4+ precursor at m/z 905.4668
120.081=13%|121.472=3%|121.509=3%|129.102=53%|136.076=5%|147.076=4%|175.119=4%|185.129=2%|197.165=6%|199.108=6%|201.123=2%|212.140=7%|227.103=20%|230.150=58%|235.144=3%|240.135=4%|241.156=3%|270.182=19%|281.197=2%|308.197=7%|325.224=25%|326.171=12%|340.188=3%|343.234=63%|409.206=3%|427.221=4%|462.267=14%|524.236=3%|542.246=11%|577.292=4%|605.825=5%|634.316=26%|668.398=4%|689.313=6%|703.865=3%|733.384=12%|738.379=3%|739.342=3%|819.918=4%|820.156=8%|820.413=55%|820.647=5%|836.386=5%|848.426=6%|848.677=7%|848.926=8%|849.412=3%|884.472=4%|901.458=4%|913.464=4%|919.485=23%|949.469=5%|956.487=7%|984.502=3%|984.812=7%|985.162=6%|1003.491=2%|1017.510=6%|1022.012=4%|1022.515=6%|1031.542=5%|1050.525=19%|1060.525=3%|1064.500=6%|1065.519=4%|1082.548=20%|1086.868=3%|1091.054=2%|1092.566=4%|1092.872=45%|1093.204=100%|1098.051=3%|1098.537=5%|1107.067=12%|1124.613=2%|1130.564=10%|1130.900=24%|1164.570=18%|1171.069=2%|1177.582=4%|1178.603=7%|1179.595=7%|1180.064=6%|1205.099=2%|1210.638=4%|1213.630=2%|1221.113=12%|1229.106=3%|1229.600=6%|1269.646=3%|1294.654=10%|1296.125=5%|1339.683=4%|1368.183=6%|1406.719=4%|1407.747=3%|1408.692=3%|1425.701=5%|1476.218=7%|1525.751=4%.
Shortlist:
#1 TKLPEVTDFFIDLGMSKEEVEKYVSVGDSVTR (0.99)
PTMs: none; Theoretical neutral mass: 3617.8175 Da; Error: +5.7 ppm; Matched intensity: 76%; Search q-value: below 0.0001; From protein: Peptidase M42 family protein (Amuc_0867, B2UQG5); Location: 124-155; Protein's organism: Akkermansia muciniphila; Residues whose order the peaks leave open: T1-K2, S16-K17, S29-T31
Peak identities: imm. F at 120.081 | imm. Y at 136.076 | y1 at 175.119 | PE-CO internal at 199.108 | VT internal at 201.123 | b2-H2O at 212.140 | PE internal at 227.103 | b2 at 230.150 | b3-H2O at 325.224 | PEV internal at 326.171 | LPE internal at 340.188 | b3 at 343.234 | PEVT internal at 427.221 | y4 at 462.267 | PEVTD internal at 542.246 | y5 at 577.292 | y11^2 at 605.825 | y6 at 634.316 | b6 at 668.398 | PEVTDF internal at 689.313 | b12^2 at 703.865 | y7 at 733.384 | y20^3 at 738.379 | y8 at 820.413 | y15^2 at 848.926 | b8 at 884.472 | y9 at 919.485 | y17^2 at 956.487 | y27^3 at 1017.510 | y18^2 at 1022.012 | y18^2 13C at 1022.515 | b9 at 1031.542 | y19^2 at 1050.525 | y28^3 at 1060.525 | y10-NH3 at 1065.519 | y10 at 1082.548 | b19^2 at 1091.054 | y29^3 at 1092.872 | y29^3 13C at 1093.204 | y20-H2O^2 at 1098.051 | y20-NH3^2 at 1098.537 | y20^2 at 1107.067 | y30^3 at 1130.564 | y30^3 13C at 1130.900 | y21^2 at 1164.570 | b10 at 1178.603 | b21^2 at 1205.099 | y11 at 1210.638 | y22^2 at 1221.113 | y23^2 at 1294.654 | y12 at 1339.683 | y24^2 at 1368.183 | b12 at 1406.719 | y25^2 at 1425.701 | y26^2 at 1476.218 | y27^2 at 1525.751

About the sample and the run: The origin of the sample is Akkermansia muciniphila ATCC BAA-835. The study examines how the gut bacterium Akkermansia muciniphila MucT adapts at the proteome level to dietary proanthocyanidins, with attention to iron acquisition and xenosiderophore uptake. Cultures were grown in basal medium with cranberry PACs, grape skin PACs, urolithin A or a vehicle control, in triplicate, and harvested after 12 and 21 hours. Conditions of this sample: strain: MucT (ATCC BAA-835); material: cells; medium: basal medium; treatment: vehicle control; time: 12 h. Proteolytic enzyme: trypsin. The mass spectrometer used was Orbitrap Exploris 480, with HCD as the fragmentation method.